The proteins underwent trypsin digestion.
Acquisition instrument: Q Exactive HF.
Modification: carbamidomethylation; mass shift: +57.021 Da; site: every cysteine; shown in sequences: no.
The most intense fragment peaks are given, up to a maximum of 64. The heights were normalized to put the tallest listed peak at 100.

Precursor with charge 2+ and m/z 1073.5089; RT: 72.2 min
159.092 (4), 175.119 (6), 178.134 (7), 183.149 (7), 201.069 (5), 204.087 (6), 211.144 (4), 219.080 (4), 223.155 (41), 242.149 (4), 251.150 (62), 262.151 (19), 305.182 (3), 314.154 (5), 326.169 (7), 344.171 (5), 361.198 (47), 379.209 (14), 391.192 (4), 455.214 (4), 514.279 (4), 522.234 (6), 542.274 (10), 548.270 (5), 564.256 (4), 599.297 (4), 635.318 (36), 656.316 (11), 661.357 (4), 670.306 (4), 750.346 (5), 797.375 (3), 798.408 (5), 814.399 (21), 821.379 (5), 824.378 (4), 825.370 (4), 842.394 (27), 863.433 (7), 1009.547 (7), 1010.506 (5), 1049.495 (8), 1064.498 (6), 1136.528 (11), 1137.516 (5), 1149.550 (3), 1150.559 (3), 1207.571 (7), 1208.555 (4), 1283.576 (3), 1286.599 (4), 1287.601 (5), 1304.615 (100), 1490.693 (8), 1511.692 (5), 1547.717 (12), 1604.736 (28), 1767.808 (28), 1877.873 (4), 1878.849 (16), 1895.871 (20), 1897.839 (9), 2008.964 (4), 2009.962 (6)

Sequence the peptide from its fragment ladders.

The precursor sits at m/z 1073.5089 with charge 2+, so the neutral mass is 2145.003 Da.

y series, read from the C-terminus, starting from water plus a proton (19.018):
y1 175.119: +156.101 = R
y2 262.151: +87.032 = S
y3 391.192: +129.041 = E
y4 522.234: +131.042 = M
y5 635.318: +113.084 = L/I
y6 750.346: +115.028 = D
y7 863.433: +113.087 = L/I
y? 1049.495: +186.062 = possibly W, or A + D, or E + G (order not shown)
y? 1136.528: +87.033 = S
y? 1207.571: +71.043 = A
y? 1304.615: +97.044 = P
y? 1490.693: +186.078 = W
y? 1547.717: +57.024 = G
y? 1604.736: +57.019 = G
y? 1767.808: +163.072 = Y
y? 1895.871: +128.063 = Q
Subtract the last y ion from the whole peptide (MH+): 250.14 = possibly H + L/I (order not shown)

Series: b; read from: N-terminus; start: a proton (1.007):
b2 251.150: +250.143 = possibly H + L/I (order not shown)
b3 379.209: +128.059 = Q
b4 542.274: +163.065 = Y
b5 599.297: +57.023 = G
b6 656.316: +57.019 = G
b7 842.394: +186.078 = W
b? 1283.576: +441.182 = a stretch of undetermined residues
b? 1511.692: +228.116 = possibly D + L/I, or E + V (order not shown)

The steps fix <250.143>QYGGWPAS<186.062>LDLMESR, where a mass stands for residues that they leave open. Each L may be isoleucine.

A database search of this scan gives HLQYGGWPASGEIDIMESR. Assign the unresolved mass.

HL accounts for the 250.143 gap (calc. 250.143).
GE accounts for the 186.062 gap (calc. 186.064).
Peptide mass: 2144.995 Da (calculated).

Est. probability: 0.99
Fragment matches:
175.119  y1 +R
262.151  y2 +S
391.192  y3 +E
522.234  y4 +M
635.318  y5 +I
750.346  y6 +D
863.433  y7 +I
1049.495  y9 +GE
1136.528  y10 +S
1207.571  y11 +A
1304.615  y12 +P
1490.693  y13 +W
1547.717  y14 +G
1604.736  y15 +G
1767.808  y16 +Y
1895.871  y17 +Q
251.150  b2 +HL
379.209  b3 +Q
542.274  b4 +Y
599.297  b5 +G
656.316  b6 +G
842.394  b7 +W
1283.576  b12
1511.692  b14 +ID
1286.599  y12-H2O
1287.601  y12-NH3
1878.849  y17-NH3
361.198  b3-H2O
824.378  b7-H2O
825.370  b7-NH3
1137.516  b11-NH3
223.155  a2
514.279  a4
814.399  a7
1064.498  parent-H2O 2+
242.149  internal-LQ
159.092  immonium W